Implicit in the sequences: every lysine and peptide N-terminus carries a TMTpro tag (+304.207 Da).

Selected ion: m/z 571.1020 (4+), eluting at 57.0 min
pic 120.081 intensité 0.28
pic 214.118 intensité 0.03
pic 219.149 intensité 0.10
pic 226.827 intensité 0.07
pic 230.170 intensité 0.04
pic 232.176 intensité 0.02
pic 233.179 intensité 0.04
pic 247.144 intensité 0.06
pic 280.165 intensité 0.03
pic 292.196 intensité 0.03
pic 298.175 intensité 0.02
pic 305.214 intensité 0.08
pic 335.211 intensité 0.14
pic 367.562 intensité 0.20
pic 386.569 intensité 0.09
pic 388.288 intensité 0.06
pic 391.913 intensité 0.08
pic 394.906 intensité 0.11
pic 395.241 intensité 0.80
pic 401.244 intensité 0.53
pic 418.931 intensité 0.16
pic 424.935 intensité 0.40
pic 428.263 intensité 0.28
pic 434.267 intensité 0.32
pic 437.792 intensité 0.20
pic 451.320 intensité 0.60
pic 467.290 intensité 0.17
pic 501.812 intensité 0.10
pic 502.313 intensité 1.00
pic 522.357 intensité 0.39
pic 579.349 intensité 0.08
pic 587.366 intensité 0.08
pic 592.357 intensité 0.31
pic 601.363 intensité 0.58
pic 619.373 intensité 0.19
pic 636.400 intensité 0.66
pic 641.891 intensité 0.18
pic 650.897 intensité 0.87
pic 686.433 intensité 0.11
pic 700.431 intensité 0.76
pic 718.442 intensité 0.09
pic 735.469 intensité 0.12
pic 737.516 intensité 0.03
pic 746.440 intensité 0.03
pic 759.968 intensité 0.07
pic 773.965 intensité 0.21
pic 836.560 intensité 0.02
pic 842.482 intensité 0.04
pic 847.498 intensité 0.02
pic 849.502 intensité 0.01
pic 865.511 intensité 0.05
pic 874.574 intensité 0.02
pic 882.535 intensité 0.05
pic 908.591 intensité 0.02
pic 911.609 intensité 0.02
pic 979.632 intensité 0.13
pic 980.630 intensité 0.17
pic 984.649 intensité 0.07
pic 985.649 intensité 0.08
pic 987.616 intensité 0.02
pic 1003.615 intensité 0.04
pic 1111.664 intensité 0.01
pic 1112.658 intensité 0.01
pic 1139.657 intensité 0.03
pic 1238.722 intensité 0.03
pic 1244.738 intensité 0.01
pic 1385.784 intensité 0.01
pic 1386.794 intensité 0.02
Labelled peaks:
451.320,y1
522.357,y2
636.400,y3
735.469,y4
882.535,y5
737.516,b1
874.574,b2
437.792,b2²⁺
292.196,b2³⁺
1003.615,b3
502.313,b3²⁺
335.211,b3³⁺
367.562,b4³⁺
601.363,b5²⁺
401.244,b5³⁺
650.897,b6²⁺
434.267,b6³⁺
700.431,b7²⁺
467.290,b7³⁺
773.965,b8²⁺
619.373,y3-NH3
718.442,y4-NH3
865.511,y5-NH3
592.357,b5-H2O²⁺
641.891,b6-H2O²⁺
214.118,int. VN
219.149,int. VF-CO
247.144,int. VF
280.165,int. PTV-H2O
298.175,int. PTV
120.081,immonium F
305.214,cleaved tag
Candidates, best first:
1. KHEPTVVFVNAK	99%
Mass error: +0.6 ppm
Cleavages seen: 11 of 11
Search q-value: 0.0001
Protein match: Aspartate 1-decarboxylase (panD, Q6MHH9)
Residues: 98-109
Organism: Bdellovibrio bacteriovorus
Neutral mass: 2280.379 Da
Residues whose order the peaks leave open: none

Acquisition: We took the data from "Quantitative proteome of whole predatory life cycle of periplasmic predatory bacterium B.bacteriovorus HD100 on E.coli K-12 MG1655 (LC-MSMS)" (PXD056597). The biological source of the sample is Bdellovibrio bacteriovorus HD100. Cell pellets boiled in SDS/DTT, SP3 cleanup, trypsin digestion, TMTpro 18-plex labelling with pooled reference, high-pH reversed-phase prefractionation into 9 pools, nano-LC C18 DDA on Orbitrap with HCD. The sample: strain: HD100 and K-12 MG1655; material: cell pellet; genotype: wild type; medium: Ca/HEPES buffer. The proteins were cleaved with trypsin. MS/MS acquired on Orbitrap Fusion Lumos.